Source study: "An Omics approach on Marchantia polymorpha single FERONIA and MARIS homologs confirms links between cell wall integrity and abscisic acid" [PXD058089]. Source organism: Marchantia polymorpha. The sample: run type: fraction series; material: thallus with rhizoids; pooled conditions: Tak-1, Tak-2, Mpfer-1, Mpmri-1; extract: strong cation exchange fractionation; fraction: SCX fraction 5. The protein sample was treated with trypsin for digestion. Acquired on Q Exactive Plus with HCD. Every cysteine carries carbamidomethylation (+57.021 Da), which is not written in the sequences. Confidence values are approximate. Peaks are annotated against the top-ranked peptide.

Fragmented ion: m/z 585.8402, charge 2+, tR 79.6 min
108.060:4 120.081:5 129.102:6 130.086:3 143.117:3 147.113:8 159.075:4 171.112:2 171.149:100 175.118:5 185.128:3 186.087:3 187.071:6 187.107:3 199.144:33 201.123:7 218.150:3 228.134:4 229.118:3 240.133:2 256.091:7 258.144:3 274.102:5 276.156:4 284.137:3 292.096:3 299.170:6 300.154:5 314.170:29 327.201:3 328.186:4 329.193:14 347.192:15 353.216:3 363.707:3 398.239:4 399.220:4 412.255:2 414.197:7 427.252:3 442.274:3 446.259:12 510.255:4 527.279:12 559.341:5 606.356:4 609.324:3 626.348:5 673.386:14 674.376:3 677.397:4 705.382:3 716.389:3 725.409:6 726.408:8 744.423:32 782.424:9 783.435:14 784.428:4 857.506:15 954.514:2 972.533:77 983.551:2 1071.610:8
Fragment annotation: [(129.10, "y1-H2O"), (130.09, "y1-NH3"), (143.12, "VA-CO internal"), (147.11, "y1"), (171.11, "VA internal"), (171.15, "a2"), (185.13, "LA internal"), (186.09, "AN internal"), (199.14, "b2"), (201.12, "DL-CO internal"), (228.13, "NL internal"), (229.12, "DL internal"), (258.14, "y2-H2O"), (276.16, "y2"), (299.17, "LAN internal"), (300.15, "DLA internal"), (314.17, "b3"), (327.20, "NLV internal"), (328.19, "VDL internal"), (347.19, "y3"), (363.71, "y7-H2O++"), (398.24, "ANLV internal"), (399.22, "VDLA internal"), (412.26, "LANL internal"), (414.20, "DLAN internal"), (427.25, "b4"), (446.26, "y4"), (559.34, "y5"), (673.39, "y6"), (726.41, "y7-H2O"), (744.42, "y7"), (857.51, "y8"), (954.51, "y9-H2O"), (972.53, "y9"), (1071.61, "y10")]
Call: VVDLANLVAEK
Confidence: 0.99
Matched intensity: 75%; Bond coverage: 10 of 10; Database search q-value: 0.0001; Observed mass: 1169.666 Da